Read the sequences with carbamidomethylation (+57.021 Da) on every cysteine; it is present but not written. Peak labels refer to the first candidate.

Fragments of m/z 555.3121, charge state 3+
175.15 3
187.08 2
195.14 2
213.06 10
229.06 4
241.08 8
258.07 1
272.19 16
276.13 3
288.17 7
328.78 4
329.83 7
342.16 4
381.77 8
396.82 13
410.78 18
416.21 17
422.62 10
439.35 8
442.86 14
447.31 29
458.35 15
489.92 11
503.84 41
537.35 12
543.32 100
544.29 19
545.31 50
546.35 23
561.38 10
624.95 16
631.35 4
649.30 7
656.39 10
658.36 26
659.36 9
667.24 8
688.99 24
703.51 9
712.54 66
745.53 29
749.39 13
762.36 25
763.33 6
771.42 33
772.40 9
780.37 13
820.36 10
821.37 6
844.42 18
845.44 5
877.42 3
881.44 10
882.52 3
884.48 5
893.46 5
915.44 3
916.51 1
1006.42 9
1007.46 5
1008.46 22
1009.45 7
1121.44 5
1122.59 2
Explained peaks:
- 175.15: y1 +R
- 276.13: y2 +T
- 543.32: y5 +PGI
- 272.19: y5^2
- 656.39: y6 +L
- 328.78: y6^2
- 771.42: y7 +D
- 884.48: y8 +I
- 442.86: y8^2
- 712.54: y13^2
- 241.08: b2 +[Delta:H(2)C(2)]-DV
- 667.24: b6
- 780.37: b7 +L
- 893.46: b8 +I
- 447.31: b8^2
- 1008.46: b9 +D
- 1121.44: b10 +L
- 561.38: b10^2
- 745.53: b14^2
- 703.51: y13-H2O^2
- 649.30: b6-H2O
- 381.77: b7-H2O^2
- 213.06: a2
- 762.36: y14^2 or b7-H2O
- 544.29: y5 iso1
- 772.40: y7 iso1
- 1009.45: b9 iso1
- 1122.59: b10 iso1
Suggested sequence: [Delta:H(2)C(2)]-DVPDLTLIDLPGITR (low, 60%)
Observed mass: 1662.914 Da

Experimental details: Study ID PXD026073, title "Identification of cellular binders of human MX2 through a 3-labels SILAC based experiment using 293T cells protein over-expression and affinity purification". The sample was sourced from Homo sapiens. The proteins underwent trypsin digestion. Instrument for these spectra: LTQ Orbitrap Velos. The fragment scans are low resolution (about ±0.5 m/z).